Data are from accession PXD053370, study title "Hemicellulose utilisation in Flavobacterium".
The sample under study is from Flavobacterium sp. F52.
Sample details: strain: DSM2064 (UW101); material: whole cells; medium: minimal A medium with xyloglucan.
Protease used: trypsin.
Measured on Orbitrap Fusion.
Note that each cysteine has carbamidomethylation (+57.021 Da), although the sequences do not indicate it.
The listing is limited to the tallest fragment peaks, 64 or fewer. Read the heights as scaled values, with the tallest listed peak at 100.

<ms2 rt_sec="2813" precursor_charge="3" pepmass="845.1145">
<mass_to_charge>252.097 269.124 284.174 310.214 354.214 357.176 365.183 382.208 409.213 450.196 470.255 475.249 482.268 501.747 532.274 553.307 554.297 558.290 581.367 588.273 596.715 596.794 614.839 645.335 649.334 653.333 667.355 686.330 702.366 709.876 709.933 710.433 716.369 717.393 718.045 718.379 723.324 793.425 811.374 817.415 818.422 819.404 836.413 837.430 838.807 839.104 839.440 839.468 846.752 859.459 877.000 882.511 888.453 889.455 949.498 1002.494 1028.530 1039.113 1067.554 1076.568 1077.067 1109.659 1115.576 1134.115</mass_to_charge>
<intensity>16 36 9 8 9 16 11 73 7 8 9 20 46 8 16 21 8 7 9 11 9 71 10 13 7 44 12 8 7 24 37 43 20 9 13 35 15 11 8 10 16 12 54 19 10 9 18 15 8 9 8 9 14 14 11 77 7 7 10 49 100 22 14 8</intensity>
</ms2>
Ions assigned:
b2-NH3 252.097
b2 269.124
y2 284.174
a3 354.214
LNE internal 357.176
b3-NH3 365.183
b3 382.208
y7 2+ 409.213
NATY internal 450.196
y4 482.268
y9 2+ 501.747
y5 553.307
y10 2+ 558.290
y11 2+ 614.839
y6 716.369
y19 3+ 718.045
b6 723.324
y7 817.415
b7 836.413
precursor-H2O 3+ 839.104
precursor-NH3 3+ 839.440
y8 888.453
y8 iso1 889.455
b8 949.498
y9 1002.494
y19-H2O 2+ 1067.554
y19 2+ 1076.568
y19 2+ iso1 1077.067
y10 1115.576
Candidates:
- [+26.0157]-QNIPDELLNEILINATYAPTHK	probable, 90%
Modified residues: an acetaldehyde adduct on the N-terminus | Error: -0.3 ppm | Backbone bonds with an ion: 14 of 21 | Measured neutral mass: 2532.322 Da